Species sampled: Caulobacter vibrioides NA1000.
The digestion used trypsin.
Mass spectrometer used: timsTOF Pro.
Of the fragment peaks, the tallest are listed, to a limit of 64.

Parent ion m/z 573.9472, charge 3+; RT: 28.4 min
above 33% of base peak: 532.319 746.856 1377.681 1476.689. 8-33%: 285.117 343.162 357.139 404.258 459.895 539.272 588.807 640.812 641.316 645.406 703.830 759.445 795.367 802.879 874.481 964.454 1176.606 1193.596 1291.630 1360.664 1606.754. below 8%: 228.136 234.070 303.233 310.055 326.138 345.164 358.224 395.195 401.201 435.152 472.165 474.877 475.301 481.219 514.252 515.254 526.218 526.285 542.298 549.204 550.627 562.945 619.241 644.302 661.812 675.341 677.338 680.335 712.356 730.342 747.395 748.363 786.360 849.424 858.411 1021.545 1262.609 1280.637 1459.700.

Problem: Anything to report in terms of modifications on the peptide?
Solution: Negative.

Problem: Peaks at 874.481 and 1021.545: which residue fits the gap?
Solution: Taking the difference yields 147.064, in agreement with phenylalanine (F), residue mass 147.068.

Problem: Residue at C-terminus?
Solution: Arginine (R).

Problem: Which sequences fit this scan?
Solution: LNDPSGDFDNLGATKR (high)

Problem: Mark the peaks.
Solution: 228.136 is b2, 326.138 is b3-NH3, 343.162 is b3, 357.139 is internal DPSG, 404.258 is y3, 435.152 is internal GDFD, 459.895 is y13³⁺, 475.301 is y4, 532.319 is y5, 619.241 is internal PSGDFD, 640.812 is y12²⁺, 641.316 is y12²⁺ isotope, 645.406 is y6, 680.335 is y13-H2O²⁺, 746.856 is y14²⁺, 759.445 is y7, 795.367 is y15-NH3²⁺, 874.481 is y8, 1021.545 is y9, 1193.596 is y11, 1262.609 is y12-H2O, 1280.637 is y12, 1360.664 is y13-NH3, 1377.681 is y13, 1606.754 is y15